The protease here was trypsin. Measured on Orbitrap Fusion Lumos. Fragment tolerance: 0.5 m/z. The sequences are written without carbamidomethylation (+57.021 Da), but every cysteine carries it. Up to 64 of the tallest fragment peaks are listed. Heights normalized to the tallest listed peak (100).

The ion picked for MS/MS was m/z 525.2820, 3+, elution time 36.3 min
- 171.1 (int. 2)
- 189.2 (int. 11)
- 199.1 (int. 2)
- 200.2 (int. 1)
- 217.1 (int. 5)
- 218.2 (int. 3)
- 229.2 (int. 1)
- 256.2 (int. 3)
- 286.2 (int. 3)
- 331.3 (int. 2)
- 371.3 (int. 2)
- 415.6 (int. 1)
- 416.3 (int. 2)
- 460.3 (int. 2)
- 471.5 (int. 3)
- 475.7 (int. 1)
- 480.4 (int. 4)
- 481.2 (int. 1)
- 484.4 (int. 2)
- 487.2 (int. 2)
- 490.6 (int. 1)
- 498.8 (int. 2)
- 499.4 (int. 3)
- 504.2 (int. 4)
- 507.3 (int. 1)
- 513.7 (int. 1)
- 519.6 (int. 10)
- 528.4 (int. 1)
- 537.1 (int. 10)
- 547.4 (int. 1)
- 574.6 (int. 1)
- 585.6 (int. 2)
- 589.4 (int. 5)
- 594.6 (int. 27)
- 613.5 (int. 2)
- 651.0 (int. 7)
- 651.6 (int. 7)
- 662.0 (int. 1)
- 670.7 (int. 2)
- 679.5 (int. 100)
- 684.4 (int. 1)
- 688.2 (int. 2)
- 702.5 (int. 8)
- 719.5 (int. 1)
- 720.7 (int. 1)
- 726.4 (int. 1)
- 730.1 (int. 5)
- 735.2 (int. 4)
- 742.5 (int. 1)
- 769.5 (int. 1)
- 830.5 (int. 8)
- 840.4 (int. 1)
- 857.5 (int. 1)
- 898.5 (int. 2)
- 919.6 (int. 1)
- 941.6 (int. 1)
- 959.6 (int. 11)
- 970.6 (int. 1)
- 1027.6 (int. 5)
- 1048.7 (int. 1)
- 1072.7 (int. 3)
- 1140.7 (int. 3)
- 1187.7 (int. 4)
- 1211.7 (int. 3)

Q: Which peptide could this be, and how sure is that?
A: DTGLDIEKLEEIAK
Est. probability: 99%

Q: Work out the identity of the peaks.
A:
  189.2 a2
  217.1 b2
  256.2 b3-H2O
  460.3 y4
  471.5 y8-H2O++
  480.4 y8++
  487.2 y13+++
  519.6 precursor-H2O+++
  537.1 y9++
  589.4 y5
  594.6 y10++
  651.0 y11++
  679.5 y12++
  702.5 y6
  730.1 y13++
  830.5 y7
  959.6 y8
  1072.7 y9
  1187.7 y10

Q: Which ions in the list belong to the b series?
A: b2.

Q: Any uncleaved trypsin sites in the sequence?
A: 1 skipped, after K8.

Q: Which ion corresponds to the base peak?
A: m/z 679.5 represents y12++, namely the last 12 residues (GLDIEKLEEIAK), charge 2+.

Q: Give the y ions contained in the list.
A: y4, y5, y6, y7, y8, y9, y10, y11, y12 and y13.